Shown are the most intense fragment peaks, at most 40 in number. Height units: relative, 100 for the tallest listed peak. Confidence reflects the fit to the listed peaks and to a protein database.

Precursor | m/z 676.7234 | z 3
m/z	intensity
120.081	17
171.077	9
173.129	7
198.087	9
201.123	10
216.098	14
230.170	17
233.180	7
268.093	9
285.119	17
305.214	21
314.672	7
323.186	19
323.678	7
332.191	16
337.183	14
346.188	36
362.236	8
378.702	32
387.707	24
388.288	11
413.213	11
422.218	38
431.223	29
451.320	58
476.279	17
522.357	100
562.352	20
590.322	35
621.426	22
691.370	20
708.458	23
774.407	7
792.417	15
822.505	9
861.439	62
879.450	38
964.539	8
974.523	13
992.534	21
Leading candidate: [TMTpro]-GNNTTSLLSQSVAK[TMTpro] (99%)
Mods: a TMTpro tag on the N-terminus and a TMTpro tag on K14; Calculated mass: 2027.1508 Da; Intensity explained: 59%; From protein: Cytochrome b-c1 complex subunit 2, mitochondrial (Uqcrc2, P32551); Observed mass: 2027.148 Da; Order not fixed by the main ion series: L8-Q10
Explained peaks:
* 173.129 = internal-SL-CO
* 198.087 = internal-NT-H2O
* 201.123 = internal-SL
* 216.098 = internal-NT
* 305.214 = intact tag
* 362.236 = b1+
* 451.320 = y1+
* 476.279 = b2+
* 522.357 = y2+
* 590.322 = b3+
* 621.426 = y3+
* 691.370 = b4+
* 708.458 = y4+
* 774.407 = b5-H2O+
* 792.417 = b5+
* 861.439 = b6-H2O+
* 879.450 = b6+
* 964.539 = a7+
* 974.523 = b7-H2O+
* 992.534 = b7+

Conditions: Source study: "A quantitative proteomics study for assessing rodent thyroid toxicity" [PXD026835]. organism=Rattus norvegicus. The sample: strain: Wistar (RjHan:WI), male; material: liver; fraction: 1. Cleavage enzyme: trypsin. These are HCD spectra acquired on Q Exactive HF.